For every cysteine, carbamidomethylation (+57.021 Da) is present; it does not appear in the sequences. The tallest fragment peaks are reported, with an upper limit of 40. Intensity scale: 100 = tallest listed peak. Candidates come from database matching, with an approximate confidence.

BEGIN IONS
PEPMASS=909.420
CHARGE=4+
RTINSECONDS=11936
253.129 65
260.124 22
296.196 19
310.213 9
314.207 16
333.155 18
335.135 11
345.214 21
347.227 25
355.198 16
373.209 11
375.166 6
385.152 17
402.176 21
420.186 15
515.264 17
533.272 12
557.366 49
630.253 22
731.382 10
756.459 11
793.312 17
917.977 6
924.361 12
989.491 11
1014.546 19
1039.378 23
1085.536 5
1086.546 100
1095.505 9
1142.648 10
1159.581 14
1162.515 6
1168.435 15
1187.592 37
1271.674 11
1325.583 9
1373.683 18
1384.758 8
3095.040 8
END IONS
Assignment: ANFSLPEKCDYMDEVTYGELEKEEAQPIVTK isolated at M+1
Estimated confidence: strong, 90%
Mods: only the fixed ones; Monoisotopic mass: 3632.6902 Da; Explained intensity: 45%; Bonds covered: 13 of 30; From protein: Heterogeneous nuclear ribonucleoprotein U-like protein 2 (HNRNPUL2, Q1KMD3); Location: 594-624; Observed mass: 3633.651 Da (M+1 peak)
Peak identities: 296.20 internal IVT-H2O, 310.21 internal PIV, 314.21 internal IVT, 333.16 b3, 347.23 y3, 355.20 internal PEK, 402.18 b4-H2O, 420.19 b4, 515.26 b5-H2O, 533.27 b5, 557.37 y5, 630.25 internal PEKCD, 756.46 y7, 793.31 internal PEKCDY, 917.98 y16 2+, 1014.55 y9, 1142.65 y10, 1162.52 b10, 1271.67 y11, 1325.58 b11, 1384.76 y12

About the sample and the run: Material from Homo sapiens was analysed. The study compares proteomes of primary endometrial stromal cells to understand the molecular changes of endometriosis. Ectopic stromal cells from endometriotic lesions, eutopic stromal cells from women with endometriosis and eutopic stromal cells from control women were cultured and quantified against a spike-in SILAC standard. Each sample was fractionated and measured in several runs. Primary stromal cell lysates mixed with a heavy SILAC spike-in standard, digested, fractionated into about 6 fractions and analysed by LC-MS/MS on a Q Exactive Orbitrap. Proteins were subjected to digestion with trypsin. For these spectra the fragmentation method was HCD.